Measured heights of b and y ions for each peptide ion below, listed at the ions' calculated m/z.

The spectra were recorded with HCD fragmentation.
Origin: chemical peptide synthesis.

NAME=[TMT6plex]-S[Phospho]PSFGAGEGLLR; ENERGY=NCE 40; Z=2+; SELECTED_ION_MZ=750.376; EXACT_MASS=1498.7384
MZ,height,assignment
175.1190,1.00,y1
458.3085,0.63,y4
1103.5844,0.55,y11
397.1686,0.47,b1
772.4312,0.24,y8
919.4996,0.17,y9
1006.5316,0.16,y10
288.2030,0.12,y2
644.3726,0.12,y6
715.4097,0.08,y7
401.2871,0.04,y3
785.3433,0.04,b5
587.3511,0.03,y5
856.3804,0.03,b6
913.4018,0.02,b7
1099.4658,0.02,b9
END

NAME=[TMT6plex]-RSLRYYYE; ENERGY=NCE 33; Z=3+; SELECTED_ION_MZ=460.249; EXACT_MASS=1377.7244
MZ,height,assignment
148.0604,1.00,y1
534.8112,0.45,b6^2+
311.1237,0.39,y2
371.7479,0.29,b4^2+
193.6393,0.24,b1^2+
616.3429,0.24,b7^2+
453.2796,0.16,b5^2+
237.1553,0.11,b2^2+
906.4356,0.08,y6
993.4677,0.05,y7
386.2713,0.03,b1
474.1871,0.03,y3
END

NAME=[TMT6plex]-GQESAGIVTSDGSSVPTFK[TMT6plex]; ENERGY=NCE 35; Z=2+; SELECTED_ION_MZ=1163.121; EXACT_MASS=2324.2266
MZ,height,assignment
721.4446,1.00,y4
872.4675,0.36,b7
759.3834,0.29,b6
971.5359,0.24,b8
1274.6426,0.24,b11
376.2757,0.22,y1
1051.5985,0.22,y8
544.2928,0.17,b3
631.3249,0.16,b4
702.3620,0.15,b5
523.3442,0.14,y2
1505.7281,0.13,b14
1604.7965,0.13,b15
1072.5836,0.10,b9
1354.7052,0.09,y11
415.2502,0.08,b2
820.5130,0.07,y5
1453.7736,0.07,y12
1253.6575,0.06,y10
287.1917,0.05,b1
907.5450,0.05,y6
1418.6960,0.05,b13
1166.6255,0.04,y9
1331.6641,0.04,b12
1623.8792,0.04,y14
624.3918,0.03,y3
1159.6156,0.03,b10
994.5771,0.02,y7
1781.9482,0.02,y16
1694.9163,0.01,y15
1802.8970,0.01,b17
END

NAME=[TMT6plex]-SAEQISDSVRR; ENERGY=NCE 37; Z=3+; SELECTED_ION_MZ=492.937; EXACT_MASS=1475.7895
MZ,height,assignment
259.1639,1.00,y4^2+
517.2819,0.83,b3
645.3405,0.83,b4
175.1190,0.54,y1
388.2393,0.31,b2
651.8462,0.20,b10^2+
960.4836,0.17,b7
719.3795,0.14,y6
360.1934,0.11,y6^2+
480.7647,0.11,y8^2+
317.2022,0.09,b1
580.8046,0.09,y10^2+
758.4246,0.09,b5
316.6774,0.06,y5^2+
416.7354,0.06,y7^2+
632.3475,0.06,y5
832.4636,0.03,y7
END

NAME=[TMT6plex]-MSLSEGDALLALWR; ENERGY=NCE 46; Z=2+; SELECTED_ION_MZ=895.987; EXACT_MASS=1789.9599
MZ,height,assignment
949.4498,1.00,b7
175.1190,0.85,y1
361.2107,0.72,b1
448.2427,0.70,b2
1020.4869,0.54,b8
561.3268,0.45,b3
842.5247,0.44,y7
648.3588,0.31,b4
777.4014,0.17,b5
1133.5710,0.16,b9
545.3195,0.11,y4
474.2823,0.10,y3
834.4229,0.08,b6
1014.5731,0.08,y9
658.4035,0.06,y5
771.4875,0.04,y6
1230.6477,0.04,y11
957.5516,0.02,y8
1246.6550,0.02,b10
1430.7638,0.02,y13
END

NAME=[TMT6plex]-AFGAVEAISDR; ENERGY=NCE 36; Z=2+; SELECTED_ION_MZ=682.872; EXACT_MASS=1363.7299
MZ,height,assignment
175.1190,1.00,y1
301.2073,0.44,b1
804.4453,0.42,b6
875.4824,0.40,b7
675.4027,0.35,b5
561.2991,0.34,y5
576.3343,0.34,b4
1064.5371,0.31,y10
917.4687,0.22,y9
448.2757,0.20,b2
1190.6255,0.19,b10
505.2972,0.12,b3
988.5665,0.12,b8
690.3417,0.09,y6
377.1779,0.07,y3
789.4101,0.07,y7
290.1459,0.05,y2
860.4472,0.05,y8
490.2620,0.04,y4
1075.5985,0.03,b9
END

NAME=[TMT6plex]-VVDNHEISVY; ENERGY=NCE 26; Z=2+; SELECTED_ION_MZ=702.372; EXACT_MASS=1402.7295
MZ,height,assignment
462.2429,1.00,b6^2+
518.7849,0.60,b7^2+
562.3009,0.56,b8^2+
397.7216,0.14,b5^2+
611.8351,0.12,b9^2+
543.3340,0.10,b3
657.3769,0.09,b4
923.4784,0.08,b6
794.4358,0.07,b5
1036.5625,0.03,b7
281.1496,0.02,y2
861.4101,0.02,y7
182.0812,0.01,y1
368.1816,0.01,y3
481.2657,0.01,y4
END

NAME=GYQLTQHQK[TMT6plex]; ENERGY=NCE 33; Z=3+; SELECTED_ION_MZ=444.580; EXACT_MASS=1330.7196
MZ,height,assignment
504.3343,1.00,y2
321.2003,0.98,y3^2+
492.2954,0.95,y6^2+
376.2757,0.88,y1
435.7534,0.72,y5^2+
641.3932,0.60,y3
221.0921,0.40,b2
556.3247,0.33,y7^2+
385.2296,0.10,y4^2+
349.1506,0.09,b3
870.4995,0.09,y5
END

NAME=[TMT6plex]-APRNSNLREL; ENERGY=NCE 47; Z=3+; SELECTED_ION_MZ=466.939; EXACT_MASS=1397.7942
MZ,height,assignment
301.2073,1.00,b1
435.2432,0.41,b6^2+
417.2456,0.15,y3
277.6842,0.11,b3^2+
731.4046,0.11,y6
845.4476,0.11,y7
132.1019,0.10,y1
530.3297,0.09,y4
491.7852,0.08,b7^2+
378.2217,0.07,b5^2+
644.3726,0.07,y5
334.7057,0.05,b4^2+
501.2780,0.05,y8^2+
549.8044,0.05,y9^2+
398.2601,0.04,b2
869.4791,0.04,b6
END

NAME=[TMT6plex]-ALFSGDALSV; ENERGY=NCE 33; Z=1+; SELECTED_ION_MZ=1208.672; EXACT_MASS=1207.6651
MZ,height,assignment
820.4402,1.00,b6
891.4774,0.58,b7
414.2914,0.57,b2
561.3598,0.44,b3
301.2073,0.42,b1
1004.5614,0.37,b8
648.3918,0.25,b4
1091.5934,0.13,b9
705.4133,0.10,b5
END

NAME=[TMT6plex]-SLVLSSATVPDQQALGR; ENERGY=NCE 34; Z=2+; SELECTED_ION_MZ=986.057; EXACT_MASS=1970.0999
MZ,height,assignment
672.3787,1.00,y6
529.3547,0.96,b3
884.4584,0.66,y8
430.2863,0.65,b2
642.4388,0.54,b4
1329.6757,0.46,y13
1442.7598,0.44,y14
317.2022,0.35,b1
729.4708,0.29,b5
988.5876,0.29,b8
1084.5746,0.22,y10
1242.6437,0.22,y12
1087.6560,0.21,b9
887.5400,0.18,b7
816.5028,0.16,b6
1299.7357,0.16,b11
1541.8282,0.16,y15
983.5269,0.15,y9
1155.6117,0.15,y11
175.1190,0.08,y1
232.1404,0.08,y2
416.2616,0.07,y4
1654.9122,0.05,y16
345.2245,0.04,y3
544.3202,0.03,y5
END

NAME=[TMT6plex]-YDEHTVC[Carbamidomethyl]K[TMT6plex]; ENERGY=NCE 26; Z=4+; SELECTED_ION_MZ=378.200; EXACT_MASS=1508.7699
MZ,height,assignment
376.2757,1.00,y1
536.3064,0.63,y2
438.2085,0.49,b5^2+
387.6846,0.23,b4^2+
508.2605,0.23,b2
637.3031,0.18,b3
736.4225,0.18,y4
559.2791,0.14,y7^2+
635.3748,0.10,y3
437.2443,0.09,y5^2+
268.6568,0.08,y2^2+
487.7427,0.08,b6^2+
501.7656,0.07,y6^2+
END